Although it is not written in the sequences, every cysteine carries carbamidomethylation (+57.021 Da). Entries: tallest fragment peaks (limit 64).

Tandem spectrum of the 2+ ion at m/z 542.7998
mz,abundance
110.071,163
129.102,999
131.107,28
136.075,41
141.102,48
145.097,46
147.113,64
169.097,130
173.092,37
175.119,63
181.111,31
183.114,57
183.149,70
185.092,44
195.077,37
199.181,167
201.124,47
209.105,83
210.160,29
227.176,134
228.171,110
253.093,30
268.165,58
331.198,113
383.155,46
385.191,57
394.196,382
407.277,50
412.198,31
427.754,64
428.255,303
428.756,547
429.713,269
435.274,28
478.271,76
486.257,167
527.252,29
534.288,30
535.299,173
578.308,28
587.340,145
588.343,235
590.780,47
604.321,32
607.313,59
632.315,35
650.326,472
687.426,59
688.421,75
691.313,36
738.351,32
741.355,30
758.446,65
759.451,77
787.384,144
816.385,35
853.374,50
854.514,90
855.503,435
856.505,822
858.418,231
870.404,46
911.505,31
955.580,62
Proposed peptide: ILAHN[Deamidated]GFVGR
Est. probability: 0.99
PTMs: deamidation on N5
Formula: C49H77N15O13
Source protein: Insulin-like growth factor 2 mRNA-binding protein 2 (Igf2bp2, Q5SF07)
Location: 272-281
Taxon: Mus musculus
Measured neutral mass: 1083.585 Da
Residues the ladder does not order: G6-G9
Interpreted peaks:
y1 175.119
y5 535.299
y6 650.326
y7 787.384
y7²⁺ 394.196
y8 858.418
y8²⁺ 429.713
y9²⁺ 486.257
b2 227.176
b4 435.274
a2 199.181
a4 407.277
precursor-NH3²⁺ 534.288
imm. H 110.071

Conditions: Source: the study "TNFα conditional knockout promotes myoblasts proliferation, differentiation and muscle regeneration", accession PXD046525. The sample was prepared from Mus musculus. The sample: material: primary myoblasts; genotype: floxed control (Tnf flox); time: 2 days differentiation; extract: nuclear protein fraction. The digestion used trypsin. Precursors were fragmented using HCD; instrument: Orbitrap Exploris 480.